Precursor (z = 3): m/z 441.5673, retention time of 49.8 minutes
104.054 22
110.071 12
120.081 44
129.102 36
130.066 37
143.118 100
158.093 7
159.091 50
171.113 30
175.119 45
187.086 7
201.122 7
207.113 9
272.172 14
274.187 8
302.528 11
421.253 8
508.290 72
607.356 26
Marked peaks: y1 +R = 175.119; y2 +V = 274.187; y3 +F = 421.253; y4 +S = 508.290; y5 +V = 607.356; y1-NH3 = 158.093; imm(F) = 120.081; imm(W) = 159.091
Likeliest peptide: EKGQSWVSFVR
Est. probability: 99%
Could also be: none in contention
Chemical formula: C60H91N17O17
Monoisotopic mass: 1321.6779 Da
Error: +1.7 ppm
Share of listed intensity explained: 48%
Stretches of unproven order: E1-W6

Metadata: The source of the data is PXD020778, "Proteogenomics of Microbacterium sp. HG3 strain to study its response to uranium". The sample analysed here came from Microbacterium sp. Conditions of this sample: strain: HG3. Proteolysis: trypsin. MS/MS acquired on Q Exactive HF.